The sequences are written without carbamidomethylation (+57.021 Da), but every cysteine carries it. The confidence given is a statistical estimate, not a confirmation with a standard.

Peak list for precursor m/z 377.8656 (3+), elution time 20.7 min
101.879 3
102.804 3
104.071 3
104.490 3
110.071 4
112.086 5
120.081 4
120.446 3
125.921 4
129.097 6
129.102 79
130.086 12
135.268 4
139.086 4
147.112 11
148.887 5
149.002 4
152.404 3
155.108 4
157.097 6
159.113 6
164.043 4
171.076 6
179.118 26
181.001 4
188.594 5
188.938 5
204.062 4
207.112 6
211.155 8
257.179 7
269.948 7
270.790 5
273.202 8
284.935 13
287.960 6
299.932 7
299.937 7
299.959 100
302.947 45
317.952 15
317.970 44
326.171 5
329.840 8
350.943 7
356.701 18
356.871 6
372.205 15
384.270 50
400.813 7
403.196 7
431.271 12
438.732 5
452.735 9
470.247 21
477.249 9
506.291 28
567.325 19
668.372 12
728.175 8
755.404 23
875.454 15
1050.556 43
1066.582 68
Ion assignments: 147.112 y1 +K, 567.325 y4 +TRY, 668.372 y5 +T, 755.404 y6 +S, 129.102 y1-H2O, 130.086 y1-NH3, 326.171 y5-NH3++, 403.196 b7-NH3++, 112.086 imm(R-NH3)
What it could be:
1) KM[+15.9949]TSTTRYK (confidence 0.90)
Theoretical neutral mass: 1130.5754 Da; Precursor mass error: -0.4 ppm; Intensity explained: 19%; Species: Homo sapiens; Order not shown by the fragments: K1-T3, T6-Y8

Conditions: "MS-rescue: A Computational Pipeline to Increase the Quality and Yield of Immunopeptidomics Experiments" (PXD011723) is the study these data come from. The sample analysed here came from Homo sapiens. Sample details: strain: Jurkat; material: cells; health: T-cell acute lymphoblastic leukemia; treatment: lysis with sodium deoxycholate; dose: 0.25% (w/v); extract: HLA class I immunoprecipitation (W6/32); fraction: pooled even fractions. Digestion: none; peptides measured without protease treatment. Acquisition was done on Orbitrap Fusion Lumos.